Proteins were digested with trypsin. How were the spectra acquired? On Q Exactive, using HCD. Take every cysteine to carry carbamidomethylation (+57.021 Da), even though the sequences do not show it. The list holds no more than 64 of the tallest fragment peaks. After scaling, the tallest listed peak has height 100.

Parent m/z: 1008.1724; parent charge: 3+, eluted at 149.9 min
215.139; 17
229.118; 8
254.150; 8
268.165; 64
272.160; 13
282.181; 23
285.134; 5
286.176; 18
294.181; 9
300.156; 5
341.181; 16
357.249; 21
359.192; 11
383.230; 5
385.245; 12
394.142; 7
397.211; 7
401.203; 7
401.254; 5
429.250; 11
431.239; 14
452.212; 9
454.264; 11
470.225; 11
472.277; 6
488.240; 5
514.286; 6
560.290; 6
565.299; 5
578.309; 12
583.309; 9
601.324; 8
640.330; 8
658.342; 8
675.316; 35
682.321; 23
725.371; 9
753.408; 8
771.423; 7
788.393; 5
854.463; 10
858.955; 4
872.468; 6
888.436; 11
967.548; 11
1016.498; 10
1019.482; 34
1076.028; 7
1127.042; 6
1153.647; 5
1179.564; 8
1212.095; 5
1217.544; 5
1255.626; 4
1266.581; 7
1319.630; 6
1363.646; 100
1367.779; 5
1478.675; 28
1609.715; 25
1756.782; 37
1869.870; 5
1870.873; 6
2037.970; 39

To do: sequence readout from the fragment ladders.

Converting the precursor at m/z 1008.1724 (3+) to neutral mass gives 3021.495 Da.

Stepping through the y ions from the C-terminus, beginning from water plus a proton (19.018):
y2 294.181: +275.163 = a gap that could be F + K
y3 431.239: +137.058 = H
y4 578.309: +147.070 = F
y5 725.371: +147.062 = F
y6 888.436: +163.065 = Y
y7 1016.498: +128.062 = Q
y8 1179.564: +163.066 = Y
y9 1266.581: +87.017 = S
y10 1363.646: +97.065 = P
y11 1478.675: +115.029 = D
y12 1609.715: +131.040 = M
y13 1756.782: +147.067 = F
y14 1869.870: +113.088 = L/I
y16 2037.970: +168.100 = a gap that could be A + P
Last y -> MH+ (whole peptide): 984.53 = a gap, not read here

The b series goes from the N-terminus, and its starting value is a proton (1.007):
b2 215.139: +214.132 = a gap that could be L/I + T
b3 286.176: +71.037 = A
b4 385.245: +99.069 = V
b5 514.286: +129.041 = E
b6 601.324: +87.038 = S
b7 658.342: +57.018 = G
b8 771.423: +113.081 = L/I
b9 872.468: +101.045 = T
b 1153.647: +281.179 = a gap, not read here

Between the cleavages of b 872.468 and y 2037.970, by the precursor mass: 113.07 = L/I

So far the sequence reads [214.132]AVESGLTL[168.100]LFMDPSYQYFFH[275.163], with masses in place of the unread parts. Mass does not tell L from I, so L stands for either.

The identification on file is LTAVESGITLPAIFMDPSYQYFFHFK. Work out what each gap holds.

214.132 = LT (calculated 214.132)
168.100 = PA (calculated 168.090)
275.163 = FK (calculated 275.163)
The peptide's calculated mass is 3021.499 Da.

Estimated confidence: 0.99
Matched peaks: y2 at 294.18 | y3 at 431.24 | y4 at 578.31 | y5 at 725.37 | y6 at 888.44 | y7 at 1016.50 | y8 at 1179.56 | y9 at 1266.58 | y10 at 1363.65 | y10^2+ at 682.32 | y11 at 1478.68 | y12 at 1609.72 | y13 at 1756.78 | y14 at 1869.87 | y16 at 2037.97 | y16^2+ at 1019.48 | y17^2+ at 1076.03 | y22^2+ at 1319.63 | b2 at 215.14 | b3 at 286.18 | b4 at 385.25 | b5 at 514.29 | b6 at 601.32 | b7 at 658.34 | b8 at 771.42 | b9 at 872.47 | b12 at 1153.65 | b3-H2O at 268.17 | b6-H2O at 583.31 | b7-H2O at 640.33 | b8-H2O at 753.41 | b9-H2O at 854.46 | b10-H2O at 967.55 | a4 at 357.25 | internal-VE at 229.12 | internal-TAV-H2O at 254.15 | internal-TAV at 272.16 | internal-LPA at 282.18 | internal-FH at 285.13 | internal-AVE at 300.16 | internal-SGIT at 359.19 | internal-TLPA at 383.23 | internal-FMD at 394.14 | internal-TAVE at 401.20 | internal-PAIF at 429.25 | internal-PAIFM at 560.29 | internal-PAIFMD at 675.32 | y14 M+1 at 1870.87